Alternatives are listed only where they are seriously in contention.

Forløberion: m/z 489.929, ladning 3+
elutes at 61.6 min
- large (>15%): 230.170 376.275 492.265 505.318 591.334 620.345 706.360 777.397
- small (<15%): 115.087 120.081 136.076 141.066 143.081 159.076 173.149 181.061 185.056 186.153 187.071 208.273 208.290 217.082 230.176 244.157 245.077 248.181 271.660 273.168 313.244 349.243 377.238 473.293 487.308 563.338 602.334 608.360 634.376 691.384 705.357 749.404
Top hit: [TMT6plex]-FDVDAADEK[TMT6plex]
Conf.: 99%
Formula: C59[13C]8H104N12[15N]2O22 | Calculated mass: 1466.7659 Da | Intensity explained: 88% | From protein: 5'-3' exoribonuclease 2 (XRN2, Q9H0D6) | Residues: 525-533 | Neutral mass: 1466.765 Da | Order not shown by the fragments: none
Annotated peaks: 115.09 is internal-AA-CO, 120.08 is immonium F, 143.08 is internal-AA, 159.08 is internal-DA-CO, 187.07 is internal-DA, 217.08 is internal-DE-CO, 230.17 is intact tag, 244.16 is y2-H2O++, 245.08 is internal-DE, 349.24 is a1, 376.28 is y1, 377.24 is b1, 487.31 is y2-H2O, 492.27 is b2, 505.32 is y2, 563.34 is a3, 591.33 is b3, 602.33 is y3-H2O, 620.35 is y3, 691.38 is y4, 706.36 is b4, 749.40 is a5, 777.40 is b5

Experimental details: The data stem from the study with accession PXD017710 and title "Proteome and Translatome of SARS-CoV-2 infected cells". Organism of origin: Homo sapiens. Sample details: run type: fraction series; material: cells; fraction: 2. Cleaved with trypsin. Tandem mass spectra were obtained on Q Exactive HF by means of HCD fragmentation.